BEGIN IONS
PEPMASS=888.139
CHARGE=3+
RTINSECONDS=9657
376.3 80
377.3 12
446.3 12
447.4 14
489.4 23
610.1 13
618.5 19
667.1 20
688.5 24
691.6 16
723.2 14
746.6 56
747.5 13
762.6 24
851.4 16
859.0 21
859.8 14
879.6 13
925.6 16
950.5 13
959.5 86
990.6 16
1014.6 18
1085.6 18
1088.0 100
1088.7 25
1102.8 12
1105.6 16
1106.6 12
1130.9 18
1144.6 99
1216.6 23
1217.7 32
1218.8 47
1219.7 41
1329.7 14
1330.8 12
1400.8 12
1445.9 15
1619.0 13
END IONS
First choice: (+229.16)-APQETYADIGGLDN(+0.98)QIQEIK(+229.16) (prob. 65%); else (+229.16)-APQETYADIGGLDNQ(+0.98)IQEIK(+229.16) (prob. 30%)
Positional isomers that this scan does not fully resolve.
From protein: 26S proteasome regulatory subunit 4 (PSMC1, P62191)
Species: Homo sapiens
Neutral mass: 2661.395 Da
Peaks accounted for (best match):
376.3: y(1)
489.4: y(2)
618.5: y(3)
746.6: y(4)
1102.8: y(7)
1217.7: y(8)
1330.8: y(9)
723.2: y(11)^2
990.6: b(7)
1105.6: b(8)
1218.8: b(9)
667.1: b(11)^2
1445.9: b(12)
959.5: b(16)^2
1088.0: b(18)^2
1085.6: y(7)-NH3
377.3: y(1)+i
747.5: y(4)+i
1106.6: b(8)+i
1219.7: b(9)+i

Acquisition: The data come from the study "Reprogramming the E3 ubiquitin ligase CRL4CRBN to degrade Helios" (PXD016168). Sample species: Homo sapiens. Peptides were produced with trypsin as the protease. How were the spectra acquired? On Orbitrap Fusion Lumos, using CID. The fragment scans are low resolution (about ±0.5 m/z).